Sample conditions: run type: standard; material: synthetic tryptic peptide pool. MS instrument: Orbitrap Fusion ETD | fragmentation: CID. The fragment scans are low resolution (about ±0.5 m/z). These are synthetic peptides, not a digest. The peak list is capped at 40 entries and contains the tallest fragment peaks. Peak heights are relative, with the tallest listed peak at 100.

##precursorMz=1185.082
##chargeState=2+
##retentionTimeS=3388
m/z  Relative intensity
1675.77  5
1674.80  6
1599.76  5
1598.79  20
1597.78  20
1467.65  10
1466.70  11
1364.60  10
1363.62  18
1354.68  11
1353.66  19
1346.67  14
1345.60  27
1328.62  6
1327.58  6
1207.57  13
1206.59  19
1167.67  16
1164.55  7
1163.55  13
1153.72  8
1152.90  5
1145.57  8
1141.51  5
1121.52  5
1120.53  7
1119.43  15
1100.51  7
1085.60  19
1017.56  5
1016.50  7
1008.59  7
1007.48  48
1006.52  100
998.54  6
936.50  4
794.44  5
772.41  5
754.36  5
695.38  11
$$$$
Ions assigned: y8 = 1006.52 | y8 isotope = 1007.48 | b12-H2O = 1345.60 | y13 = 1597.78 | y13 isotope = 1598.79 | y10 = 1206.59 | y11 = 1353.66 | b12 = 1363.62 | y9 = 1119.43 | y10 isotope = 1207.57 | b10 = 1163.55 | y12 = 1466.70 | y11 isotope = 1354.68 | y5 = 695.38 | y12 isotope = 1467.65 | b12 isotope = 1364.60 | b10-H2O = 1145.57 | y9 isotope = 1120.53 | b9 = 1016.50 | b10 isotope = 1164.55 | b9-H2O = 998.54 | b15 = 1674.80 | y6 = 794.44 | y19++ = 1141.51 | b15 isotope = 1675.77 | b7-H2O = 754.36 | b9 isotope = 1017.56 | b7 = 772.41
First choice: SLQQDTVMLM(+15.99)SLPDVC(+57.02)QLFK (high)
PTMs: oxidation on M10 and carbamidomethylation on C16 | Share of listed intensity explained: 81% | Bond coverage: 9 of 19 | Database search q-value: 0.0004 | Neutral mass: 2368.149 Da | Order not fixed by the main ion series: L2-V7, P13-D14, C16-K20